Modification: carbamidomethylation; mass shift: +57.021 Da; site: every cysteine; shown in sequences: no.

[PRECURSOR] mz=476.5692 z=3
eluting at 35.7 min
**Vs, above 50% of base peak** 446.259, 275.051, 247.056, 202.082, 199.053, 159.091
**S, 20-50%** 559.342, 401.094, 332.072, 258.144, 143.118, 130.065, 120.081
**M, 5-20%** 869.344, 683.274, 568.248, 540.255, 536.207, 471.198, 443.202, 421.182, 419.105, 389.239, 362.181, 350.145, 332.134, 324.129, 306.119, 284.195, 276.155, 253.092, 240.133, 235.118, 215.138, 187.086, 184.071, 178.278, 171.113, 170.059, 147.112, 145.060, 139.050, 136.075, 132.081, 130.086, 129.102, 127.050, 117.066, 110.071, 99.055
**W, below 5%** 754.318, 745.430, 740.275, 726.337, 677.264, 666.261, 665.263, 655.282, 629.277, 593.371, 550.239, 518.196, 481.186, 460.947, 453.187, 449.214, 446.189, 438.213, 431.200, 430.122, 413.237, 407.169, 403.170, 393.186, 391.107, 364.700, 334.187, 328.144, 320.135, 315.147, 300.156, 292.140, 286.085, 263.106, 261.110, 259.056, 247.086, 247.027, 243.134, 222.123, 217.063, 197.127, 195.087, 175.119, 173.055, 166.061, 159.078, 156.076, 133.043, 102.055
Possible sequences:
#1 DPHGEFWLGLEK (confidence 0.99)
Elemental formula: C67H94N16O19
Monoisotopic mass: 1426.6881 Da
Mass error: -1.6 ppm
Share of listed intensity explained: 42%
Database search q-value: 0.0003
Protein match: Angiopoietin-related protein 4 (ANGPTL4, Q9BY76)
Neutral mass: 1426.686 Da
Peptide ends: one end was not made by the enzyme
Order not shown by the fragments: D1-H3
Fragment ions: {"imm. E": 102.055, "imm. H": 110.071, "imm. F": 120.081, "y1-18": 129.102, "y1-17": 130.086, "y1": 147.112, "imm. W": 159.091, "y2-18": 258.144, "y2": 276.155, "int LGL": 284.195, "int PHG": 292.140, "int GLE": 300.156, "int HGE-18": 306.119, "int HGE": 324.129, "b3-18": 332.134, "b3": 350.145, "y6-17^2": 364.700, "y3": 389.239, "b4": 407.169, "int LGLE": 413.237, "int PHGE": 421.182, "y4": 446.259, "int HGEF": 471.198, "b5-18": 518.196, "b5": 536.207, "y5": 559.342, "int PHGEF": 568.248, "a6": 655.282, "b6-18": 665.263, "b6": 683.274, "y6": 745.430, "b7": 869.344}

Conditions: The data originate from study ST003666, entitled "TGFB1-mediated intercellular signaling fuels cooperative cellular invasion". Source organism: Homo sapiens. Experimental condition: material: conditioned medium; strain: follower subpopulation. The protease used was trypsin. Mass spectrometer Thermo Orbitrap Fusion Lumos Tribrid, fragmentation HCD.